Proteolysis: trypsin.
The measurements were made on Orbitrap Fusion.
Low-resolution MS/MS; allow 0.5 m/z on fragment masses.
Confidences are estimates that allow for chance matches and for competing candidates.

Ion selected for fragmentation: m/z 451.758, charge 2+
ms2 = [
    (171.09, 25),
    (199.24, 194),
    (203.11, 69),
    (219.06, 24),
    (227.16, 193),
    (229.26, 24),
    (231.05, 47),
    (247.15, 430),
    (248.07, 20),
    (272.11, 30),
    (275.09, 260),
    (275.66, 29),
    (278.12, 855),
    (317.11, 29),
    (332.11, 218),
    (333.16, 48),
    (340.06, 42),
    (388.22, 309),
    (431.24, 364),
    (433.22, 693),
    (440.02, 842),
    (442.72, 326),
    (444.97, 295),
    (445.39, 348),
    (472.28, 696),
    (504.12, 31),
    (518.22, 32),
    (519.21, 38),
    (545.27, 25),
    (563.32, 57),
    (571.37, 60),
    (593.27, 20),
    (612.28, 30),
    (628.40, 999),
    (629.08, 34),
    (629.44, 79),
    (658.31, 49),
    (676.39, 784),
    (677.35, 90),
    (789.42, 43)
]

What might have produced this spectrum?
[+26.0157]-TFGVSPLR, probability 90%

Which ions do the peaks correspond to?
247.15 (a2) | 275.09 (b2) | 332.11 (b3) | 388.22 (y7++) | 431.24 (b4) | 442.72 (precursor-H2O++) | 472.28 (y4) | 518.22 (b5) | 571.37 (y5) | 628.40 (y6)

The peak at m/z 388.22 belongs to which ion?
At m/z 388.22 the ion is y7++, which denotes the last 7 residues (FGVSPLR), charge 2+.

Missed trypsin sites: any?
Count: 0.